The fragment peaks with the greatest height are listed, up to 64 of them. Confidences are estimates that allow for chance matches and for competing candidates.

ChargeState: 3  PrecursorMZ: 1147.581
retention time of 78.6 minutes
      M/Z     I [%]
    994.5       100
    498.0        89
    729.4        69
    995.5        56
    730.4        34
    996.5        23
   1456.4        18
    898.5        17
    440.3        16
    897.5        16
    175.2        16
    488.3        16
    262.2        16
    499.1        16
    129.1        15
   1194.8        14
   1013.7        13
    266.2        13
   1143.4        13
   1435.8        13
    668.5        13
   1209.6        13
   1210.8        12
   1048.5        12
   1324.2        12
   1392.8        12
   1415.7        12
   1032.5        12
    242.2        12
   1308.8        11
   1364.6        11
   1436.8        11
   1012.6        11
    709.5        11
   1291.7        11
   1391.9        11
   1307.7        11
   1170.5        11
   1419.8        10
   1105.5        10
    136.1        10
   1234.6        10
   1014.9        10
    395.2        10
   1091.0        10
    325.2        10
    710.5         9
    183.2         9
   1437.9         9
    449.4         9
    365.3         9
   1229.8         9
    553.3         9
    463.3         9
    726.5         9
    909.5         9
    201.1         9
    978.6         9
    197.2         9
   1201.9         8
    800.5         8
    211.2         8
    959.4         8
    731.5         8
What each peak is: y1+ = 175.2; b2+ = 242.2; y2+ = 262.2; y7++ = 365.3; y9++ = 449.4; y4+ = 488.3; y10++ = 498.0; b7-NH3+ = 709.5; b7+ = 726.5; y7+ = 729.4; y7+ iso1 = 730.4; y8+ = 800.5; y9+ = 897.5; y17++ = 898.5; y10+ = 994.5; y10+ iso1 = 995.5; b11+ = 1194.8; y12+ = 1209.6; b12+ = 1307.7; y26++ = 1415.7; b13+ = 1435.8; b13+ iso1 = 1436.8
Candidate peptides:
#1 QLGLAKDPLEEIQPLNDLDESQPPAPGSPESR 90%
Modifications: none; Formula: C148H238N40O54; Monoisotopic mass: 3439.7107 Da; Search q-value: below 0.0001; Source protein: Microtubule-associated serine/threonine-protein kinase 3 (Mast3, Q3U214); Residues: 343-374

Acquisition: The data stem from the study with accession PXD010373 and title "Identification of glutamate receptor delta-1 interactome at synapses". The analysed material came from Mus musculus. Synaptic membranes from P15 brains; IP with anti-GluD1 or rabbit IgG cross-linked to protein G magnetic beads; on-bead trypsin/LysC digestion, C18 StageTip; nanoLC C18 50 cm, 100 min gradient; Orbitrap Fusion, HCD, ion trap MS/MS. Proteins were subjected to digestion with trypsin. Setup: Orbitrap Fusion Lumos, HCD. Fragment m/z values are accurate only to about 0.5.